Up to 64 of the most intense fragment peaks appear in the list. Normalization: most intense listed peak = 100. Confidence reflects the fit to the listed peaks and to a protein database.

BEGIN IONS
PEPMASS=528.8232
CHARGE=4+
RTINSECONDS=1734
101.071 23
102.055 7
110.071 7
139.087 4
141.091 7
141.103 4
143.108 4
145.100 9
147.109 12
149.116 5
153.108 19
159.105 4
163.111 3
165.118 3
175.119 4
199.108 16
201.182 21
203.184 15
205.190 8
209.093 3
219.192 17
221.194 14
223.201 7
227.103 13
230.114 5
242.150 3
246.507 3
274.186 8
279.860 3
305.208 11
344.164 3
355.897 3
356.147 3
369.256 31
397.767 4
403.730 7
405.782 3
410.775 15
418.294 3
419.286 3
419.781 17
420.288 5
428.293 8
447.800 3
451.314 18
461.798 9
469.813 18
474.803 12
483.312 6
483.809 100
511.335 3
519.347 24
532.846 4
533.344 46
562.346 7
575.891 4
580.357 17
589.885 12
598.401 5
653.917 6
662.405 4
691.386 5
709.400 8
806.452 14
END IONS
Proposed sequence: [+304.2054]-K[+304.2054]TQVLQPEEK[+304.2054] [0.99]
Modified residues: an iTRAQ 8-plex tag on the N-terminus, an iTRAQ 8-plex tag on K1 and an iTRAQ 8-plex tag on K10; Calculated mass: 2111.2718 Da; Error: -3.8 ppm; Explained intensity: 57%; Backbone bonds with an ion: 9 of 9; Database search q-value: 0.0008; Order not fixed by the main ion series: none
Fragment matches:
451.314,y1+
580.357,y2+
709.400,y3+
806.452,y4+
403.730,y4++
369.256,b1++
419.781,b2++
483.809,b3++
533.344,b4++
589.885,b5++
653.917,b6++
562.346,y2-H2O+
691.386,y3-H2O+
410.775,b2-H2O++
474.803,b3-H2O++
199.108,int PE-CO
209.093,int PE-H2O
227.103,int PE
230.114,int TQ
242.150,int LQ
101.071,Q immonium
102.055,E immonium
305.208,cleaved tag

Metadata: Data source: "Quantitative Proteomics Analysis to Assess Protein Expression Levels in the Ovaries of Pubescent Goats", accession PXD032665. The sample was obtained from Capra hircus. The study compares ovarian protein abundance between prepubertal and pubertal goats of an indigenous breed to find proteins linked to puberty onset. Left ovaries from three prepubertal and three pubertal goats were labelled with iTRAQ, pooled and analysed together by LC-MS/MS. Experimental condition: strain: Anhui white goat; material: ovary; itraq mix: prepubertal and pubertal ovaries. Protease for the digest: trypsin. The spectra were recorded on Q Exactive HF.